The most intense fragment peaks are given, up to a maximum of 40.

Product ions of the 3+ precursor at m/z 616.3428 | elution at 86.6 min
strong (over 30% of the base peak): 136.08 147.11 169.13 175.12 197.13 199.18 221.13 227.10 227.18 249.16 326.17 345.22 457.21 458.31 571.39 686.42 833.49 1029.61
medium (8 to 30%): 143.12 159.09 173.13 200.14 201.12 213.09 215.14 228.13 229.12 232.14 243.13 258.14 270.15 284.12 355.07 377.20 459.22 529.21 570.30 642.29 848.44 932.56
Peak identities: 175.12 y1 +R, 232.14 y2 +G, 345.22 y3 +L, 458.31 y4 +L, 571.39 y5 +I, 686.42 y6 +D, 833.49 y7 +F, 932.56 y8 +V, 1029.61 y9 +P, 457.21 b4-H2O, 221.13 a2, 169.13 internal PV-CO, 197.13 internal PV, 199.18 internal IL-CO, 201.12 internal EV-CO, 227.10 internal PE, 227.18 internal IL, 229.12 internal EV, 326.17 internal PEV, 459.22 internal PVFD, 570.30 internal PEVMI
Rank 1: TFPEVMIPVFDILLGR
Confidence in the match: confident
Other candidates: n/a
Modifications: none; Calculated monoisotopic mass: 1846.0063 Da; Share of listed intensity explained: 68%; Neutral mass: 1846.007 Da; Order taken from the database: T1-I7

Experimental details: The sample originates from Homo sapiens. Recorded for this sample: clinical group: histologically normal; time: fetal; material: heart; extract: SDS-PAGE gel protein fractionation; method: gel fractionation, LTQ Orbitrap Velos; fraction: 08. The digest was prepared with trypsin. Fragmentation | HCD.